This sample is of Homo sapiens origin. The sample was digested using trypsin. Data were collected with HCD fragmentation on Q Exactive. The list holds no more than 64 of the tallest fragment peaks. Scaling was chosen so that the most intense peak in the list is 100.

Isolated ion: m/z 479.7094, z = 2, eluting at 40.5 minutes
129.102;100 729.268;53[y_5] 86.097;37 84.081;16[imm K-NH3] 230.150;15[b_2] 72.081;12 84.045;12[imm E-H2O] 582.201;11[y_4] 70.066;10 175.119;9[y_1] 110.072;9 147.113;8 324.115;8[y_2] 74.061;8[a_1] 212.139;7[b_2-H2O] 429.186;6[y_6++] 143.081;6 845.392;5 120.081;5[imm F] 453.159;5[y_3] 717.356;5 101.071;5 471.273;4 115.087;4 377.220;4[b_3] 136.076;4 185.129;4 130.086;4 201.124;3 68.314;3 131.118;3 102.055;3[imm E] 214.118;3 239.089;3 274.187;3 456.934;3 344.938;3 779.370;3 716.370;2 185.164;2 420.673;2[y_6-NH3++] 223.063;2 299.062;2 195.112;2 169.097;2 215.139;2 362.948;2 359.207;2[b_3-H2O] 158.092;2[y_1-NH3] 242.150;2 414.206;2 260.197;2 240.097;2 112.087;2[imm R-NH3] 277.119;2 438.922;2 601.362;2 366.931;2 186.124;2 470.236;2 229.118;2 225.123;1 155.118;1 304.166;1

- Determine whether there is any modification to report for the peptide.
  Yes (methylthio (MMTS) blocking on C6).

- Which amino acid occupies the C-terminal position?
  Arginine (R)

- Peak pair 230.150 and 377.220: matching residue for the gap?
  The distance between the peaks is 147.070, which fits the residue mass of phenylalanine (F), 147.068.

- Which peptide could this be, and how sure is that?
  1. TKFEEC[Methylthio]R | 0.99

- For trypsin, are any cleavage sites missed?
  After K2; 1 in total.